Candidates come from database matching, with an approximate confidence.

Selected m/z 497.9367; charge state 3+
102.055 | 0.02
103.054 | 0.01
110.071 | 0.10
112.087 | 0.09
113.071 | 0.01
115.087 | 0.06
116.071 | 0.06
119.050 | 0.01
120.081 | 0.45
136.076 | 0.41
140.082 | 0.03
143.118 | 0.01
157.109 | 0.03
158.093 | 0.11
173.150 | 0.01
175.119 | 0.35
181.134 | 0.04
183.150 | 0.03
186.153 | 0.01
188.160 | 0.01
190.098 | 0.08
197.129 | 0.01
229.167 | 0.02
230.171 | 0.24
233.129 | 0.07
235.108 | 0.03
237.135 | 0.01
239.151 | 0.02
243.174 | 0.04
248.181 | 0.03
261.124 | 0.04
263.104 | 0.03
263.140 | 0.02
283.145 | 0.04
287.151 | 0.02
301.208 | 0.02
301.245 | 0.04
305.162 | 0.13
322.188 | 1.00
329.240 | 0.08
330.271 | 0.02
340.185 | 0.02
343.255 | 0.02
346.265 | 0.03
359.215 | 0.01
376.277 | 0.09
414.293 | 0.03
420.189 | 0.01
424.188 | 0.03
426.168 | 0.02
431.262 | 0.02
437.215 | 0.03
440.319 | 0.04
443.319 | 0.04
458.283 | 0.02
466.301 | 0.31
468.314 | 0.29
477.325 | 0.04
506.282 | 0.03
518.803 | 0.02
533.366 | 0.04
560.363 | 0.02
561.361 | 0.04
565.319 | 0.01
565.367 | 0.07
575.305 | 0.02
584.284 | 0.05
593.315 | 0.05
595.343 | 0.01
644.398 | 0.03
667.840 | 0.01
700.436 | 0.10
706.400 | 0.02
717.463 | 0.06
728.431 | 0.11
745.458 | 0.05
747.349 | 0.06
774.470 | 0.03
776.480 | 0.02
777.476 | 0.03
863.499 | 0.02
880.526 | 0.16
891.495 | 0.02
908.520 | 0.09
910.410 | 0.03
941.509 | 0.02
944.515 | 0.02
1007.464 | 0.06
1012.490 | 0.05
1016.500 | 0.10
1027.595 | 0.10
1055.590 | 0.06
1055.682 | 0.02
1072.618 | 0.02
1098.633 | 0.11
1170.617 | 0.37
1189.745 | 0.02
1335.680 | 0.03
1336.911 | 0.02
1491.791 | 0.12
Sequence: [TMT6plex]-VRPYYFDFR - secure, 99%
Modifications: a TMT 6/10/11-plex tag on the N-terminus; Chemical formula: C70[13C]4H103N16[15N]O16; Share of listed intensity explained: 68%; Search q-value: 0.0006; Organism: Homo sapiens
Peak annotations: y2 at 322.188; immonium F at 120.081; immonium Y at 136.076; b7 at 1170.617; y1 at 175.119; b2-NH3 at 468.314; cleaved tag at 230.171; a5 at 880.526; y2-NH3 at 305.162; precursor at 1491.791; y1-NH3 at 158.093; b4-NH3 at 728.431; a6 at 1027.595; immonium R-NH3 at 112.087; b5 at 908.520; b1 at 329.240; b3-NH3 at 565.367; internal PY-CO at 233.129; a4 at 717.463; y5 at 747.349; y7 at 1007.464; b6 at 1055.590; y4 at 584.284; b4 at 745.458; internal PY at 261.124; a1 at 301.245; b2++ at 243.174; y3 at 437.215; internal FD-CO at 235.108; y1-H2O at 157.109; y6 at 910.410; internal FD at 263.104; internal PYY at 424.188; b5-NH3 at 891.495; internal YFD at 426.168; y3-NH3 at 420.189

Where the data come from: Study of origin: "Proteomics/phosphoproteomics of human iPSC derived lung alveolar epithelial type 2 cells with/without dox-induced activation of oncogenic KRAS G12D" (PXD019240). The analysed material came from Homo sapiens. Experimental condition: strain: iPSC line with NKX2-1 GFP and SFTPC tdTomato reporters; material: iPSC-derived alveolar epithelial type 2 cells; genotype: doxycycline-inducible KRAS G12D in AAVS1; extract: whole proteome; tmt mix: doxycycline vs vehicle. The sample was digested using trypsin. Run on Q Exactive HF-X. Processing: isotope clusters collapsed and converted to charge 1; other peaks left as measured.